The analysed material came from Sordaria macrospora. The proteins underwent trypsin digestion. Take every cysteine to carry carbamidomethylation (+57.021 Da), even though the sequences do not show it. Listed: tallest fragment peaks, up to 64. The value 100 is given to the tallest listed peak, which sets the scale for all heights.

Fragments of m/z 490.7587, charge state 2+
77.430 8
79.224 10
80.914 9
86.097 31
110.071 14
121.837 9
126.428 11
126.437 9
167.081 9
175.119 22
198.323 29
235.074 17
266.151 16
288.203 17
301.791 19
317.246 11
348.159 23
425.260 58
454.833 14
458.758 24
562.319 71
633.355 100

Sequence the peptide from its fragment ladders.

The precursor m/z of 490.7587 at charge 2+ translates to a neutral mass of 979.503 Da.

Here is the y series, read from the C-terminus and starting from water plus a proton (19.018):
y1 175.119: +156.101 = R
y2 288.203: +113.084 = L/I
y3 425.260: +137.057 = H
y4 562.319: +137.059 = H
y5 633.355: +71.036 = A
Last y ion to whole peptide (MH+): 347.16 = an open gap

The b-ion series, read from the N-terminus, with a start of 1.007 (one proton):
b2 235.074: +234.067 = a gap that could be M(+15.99) + S
b3 348.159: +113.085 = L/I

These steps get as far as <gap 234.067>LAHHLR, leaving the gaps open. Leu and Ile weigh the same, so both are written L.

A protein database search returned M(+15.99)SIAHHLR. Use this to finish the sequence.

234.067 Da is M(+15.99)S, whose residues add up to 234.067.
The peptide's calculated mass is 979.502 Da.

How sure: high, 99%
Fragment ions: 86.097 -> imm. L/I, 110.071 -> imm. H, 175.119 -> y1, 235.074 -> b2, 288.203 -> y2, 348.159 -> b3, 425.260 -> y3, 458.758 -> precursor-64^2+, 562.319 -> y4, 633.355 -> y5